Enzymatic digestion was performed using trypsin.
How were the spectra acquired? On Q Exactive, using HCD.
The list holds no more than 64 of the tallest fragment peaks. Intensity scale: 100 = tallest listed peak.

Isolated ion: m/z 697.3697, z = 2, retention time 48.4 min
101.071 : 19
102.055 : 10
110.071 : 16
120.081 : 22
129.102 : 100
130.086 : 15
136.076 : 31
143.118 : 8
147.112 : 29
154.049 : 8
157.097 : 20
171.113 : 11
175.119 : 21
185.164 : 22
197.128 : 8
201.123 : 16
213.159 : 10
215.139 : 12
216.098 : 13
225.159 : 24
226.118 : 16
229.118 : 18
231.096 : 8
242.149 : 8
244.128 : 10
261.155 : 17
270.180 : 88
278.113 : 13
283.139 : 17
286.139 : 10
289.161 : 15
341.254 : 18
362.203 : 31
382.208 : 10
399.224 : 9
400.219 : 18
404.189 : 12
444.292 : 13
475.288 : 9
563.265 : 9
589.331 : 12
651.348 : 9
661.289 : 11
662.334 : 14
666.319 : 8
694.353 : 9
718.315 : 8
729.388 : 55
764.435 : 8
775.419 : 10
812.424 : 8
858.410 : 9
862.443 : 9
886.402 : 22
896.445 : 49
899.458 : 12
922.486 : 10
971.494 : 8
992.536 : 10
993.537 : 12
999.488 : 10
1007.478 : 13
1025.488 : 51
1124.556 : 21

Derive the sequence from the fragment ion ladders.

Neutral mass 1392.725 Da (precursor m/z 697.3697, 2+).

Start at 19.018 (water plus a proton) and follow the y series from the C-terminus:
y1 147.112: +128.094 = K
y2 261.155: +114.043 = N
y3 362.203: +101.048 = T
y4 475.288: +113.085 = L/I
y5 589.331: +114.043 = N
y? 896.445: +307.114 = a stretch of undetermined residues
y? 1025.488: +129.043 = E
y? 1124.556: +99.068 = V
MH+ exceeds the last y ion by 269.18, corresponding to a gap consistent with L/I + R

b series, N-terminal end first, starting from the mass of a proton (1.007):
b? 157.097: +156.090 = a gap consistent with R, or G + V
b? 270.180: +113.083 = L/I

Putting the steps together: <156.090>LVE<307.114>NLTNK. This is not a full sequence. L stands for leucine or isoleucine, which have the same mass.

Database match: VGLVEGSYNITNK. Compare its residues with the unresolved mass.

- VG: calculated 156.090, observed 156.090
- GSY: calculated 307.117, observed 307.114
Peptide mass: 1392.725 Da (calculated).

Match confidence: very high, 99%
Peak assignments:
102.055  immonium E
129.102  a2+
130.086  y1-NH3+
136.076  immonium Y
143.118  internal-GL-CO
147.112  y1+
157.097  b2+
171.113  internal-GL
185.164  internal-LV-CO
197.128  internal-IT-H2O
201.123  internal-VE-CO
213.159  internal-LV
215.139  internal-IT
216.098  internal-TN
229.118  internal-VE
244.128  y2-NH3+
261.155  y2+
270.180  b3+
278.113  internal-YN
286.139  internal-VEG
362.203  y3+
399.224  internal-GLVE
475.288  y4+
589.331  y5+
896.445  y8+
1007.478  y9-H2O+
1025.488  y9+
1124.556  y10+